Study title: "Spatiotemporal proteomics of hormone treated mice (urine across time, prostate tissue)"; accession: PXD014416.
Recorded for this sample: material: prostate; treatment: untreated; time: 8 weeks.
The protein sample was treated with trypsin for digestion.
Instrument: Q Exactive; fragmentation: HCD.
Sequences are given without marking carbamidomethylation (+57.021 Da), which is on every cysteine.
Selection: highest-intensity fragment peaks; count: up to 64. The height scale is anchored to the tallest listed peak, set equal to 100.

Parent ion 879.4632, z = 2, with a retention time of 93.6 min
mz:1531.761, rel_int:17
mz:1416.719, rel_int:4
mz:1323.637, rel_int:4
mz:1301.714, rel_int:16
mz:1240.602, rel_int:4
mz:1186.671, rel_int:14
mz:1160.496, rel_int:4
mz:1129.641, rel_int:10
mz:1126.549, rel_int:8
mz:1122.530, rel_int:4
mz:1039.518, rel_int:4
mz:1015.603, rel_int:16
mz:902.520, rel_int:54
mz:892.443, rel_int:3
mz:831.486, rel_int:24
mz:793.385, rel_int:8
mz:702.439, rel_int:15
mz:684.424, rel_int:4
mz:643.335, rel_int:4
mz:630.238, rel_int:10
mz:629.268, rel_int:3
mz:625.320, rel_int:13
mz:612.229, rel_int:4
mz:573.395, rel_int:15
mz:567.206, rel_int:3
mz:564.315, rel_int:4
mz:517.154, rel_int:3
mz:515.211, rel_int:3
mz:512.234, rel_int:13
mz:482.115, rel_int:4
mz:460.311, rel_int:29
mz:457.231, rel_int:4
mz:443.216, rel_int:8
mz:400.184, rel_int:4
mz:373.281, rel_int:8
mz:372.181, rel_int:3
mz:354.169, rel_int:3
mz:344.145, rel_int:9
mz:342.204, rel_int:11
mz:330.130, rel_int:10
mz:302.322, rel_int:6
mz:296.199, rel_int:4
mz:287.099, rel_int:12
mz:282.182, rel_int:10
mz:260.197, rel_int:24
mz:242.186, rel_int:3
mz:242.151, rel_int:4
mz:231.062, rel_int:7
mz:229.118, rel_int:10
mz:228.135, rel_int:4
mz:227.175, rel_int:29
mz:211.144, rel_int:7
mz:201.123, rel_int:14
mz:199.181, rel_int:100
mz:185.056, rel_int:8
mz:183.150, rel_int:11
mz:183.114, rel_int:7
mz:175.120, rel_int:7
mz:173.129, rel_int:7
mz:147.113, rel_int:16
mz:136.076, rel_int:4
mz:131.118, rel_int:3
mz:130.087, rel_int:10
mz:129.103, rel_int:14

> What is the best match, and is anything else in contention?
LLDDN(+0.98)GNIAEELSILK
Reliability: 99%

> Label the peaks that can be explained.
129.103  y1-H2O
130.087  y1-NH3
147.113  y1
173.129  internal LS-CO
183.114  internal LS-H2O
199.181  a2
201.123  internal LS
227.175  b2
228.135  internal NI
229.118  internal LD
231.062  internal DD
242.186  y2-H2O
260.197  y2
287.099  internal N(+0.98)GN
330.130  internal AEE
342.204  b3
344.145  internal LDD
373.281  y3
400.184  internal N(+0.98)GNI
443.216  internal IAEE
457.231  b4
460.311  y4
573.395  y5
629.268  b6
684.424  y6-H2O
702.439  y6
831.486  y7
902.520  y8
1015.603  y9
1129.641  y10
1186.671  y11
1301.714  y12
1416.719  y13
1531.761  y14

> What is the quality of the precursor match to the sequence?
Since the calculated m/z is 879.4620, the error works out to +1.4 ppm.

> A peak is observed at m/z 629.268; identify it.
The signal at m/z 629.268 is annotated b6: the first 6 residues (LLDDNG), charge 1+.